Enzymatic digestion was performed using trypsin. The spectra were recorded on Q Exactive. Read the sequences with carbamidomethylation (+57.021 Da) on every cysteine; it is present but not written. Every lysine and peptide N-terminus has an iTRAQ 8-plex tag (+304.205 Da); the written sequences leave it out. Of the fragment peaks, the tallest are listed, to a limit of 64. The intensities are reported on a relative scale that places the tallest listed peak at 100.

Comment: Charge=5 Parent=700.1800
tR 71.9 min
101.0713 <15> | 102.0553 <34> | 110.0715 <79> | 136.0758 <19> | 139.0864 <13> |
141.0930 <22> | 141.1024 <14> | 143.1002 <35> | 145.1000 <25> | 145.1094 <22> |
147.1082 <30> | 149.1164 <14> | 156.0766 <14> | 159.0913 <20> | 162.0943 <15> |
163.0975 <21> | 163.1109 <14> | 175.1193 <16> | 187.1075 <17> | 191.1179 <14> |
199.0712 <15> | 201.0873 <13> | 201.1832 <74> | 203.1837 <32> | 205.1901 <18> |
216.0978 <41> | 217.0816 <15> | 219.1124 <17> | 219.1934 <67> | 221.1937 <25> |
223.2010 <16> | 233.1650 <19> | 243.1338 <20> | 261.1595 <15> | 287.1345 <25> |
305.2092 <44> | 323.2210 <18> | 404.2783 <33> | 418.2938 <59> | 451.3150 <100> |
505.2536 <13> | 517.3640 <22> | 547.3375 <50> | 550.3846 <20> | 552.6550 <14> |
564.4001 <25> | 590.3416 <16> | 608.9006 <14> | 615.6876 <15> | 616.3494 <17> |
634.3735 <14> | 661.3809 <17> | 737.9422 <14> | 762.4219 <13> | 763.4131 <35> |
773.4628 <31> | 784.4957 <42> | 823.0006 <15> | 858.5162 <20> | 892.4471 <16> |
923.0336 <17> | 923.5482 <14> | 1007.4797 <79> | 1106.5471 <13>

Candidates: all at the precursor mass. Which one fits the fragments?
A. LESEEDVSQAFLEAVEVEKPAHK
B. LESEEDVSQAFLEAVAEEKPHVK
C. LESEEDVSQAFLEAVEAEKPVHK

It is B, LESEEDVSQAFLEAVAEEKPHVK. Matched fragment ions of the b and y series: 13 for A, 17 for B and 15 for C.

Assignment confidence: 0.99
Assigned peaks:
451.3150  y1
550.3846  y2
784.4957  y4
608.9006  y5^2+
737.9422  y7^2+
773.4628  y8^2+
823.0006  y9^2+
858.5162  y10^2+
923.0336  y11^2+
615.6876  y11^3+
418.2938  b1
547.3375  b2
634.3735  b3
763.4131  b4
892.4471  b5
1007.4797  b6
1106.5471  b7
616.3494  b3-H2O
287.1345  internal SQA
762.4219  internal AEEK
101.0713  Imm-Q
102.0553  Imm-E
110.0715  Imm-H
305.2092  intact tag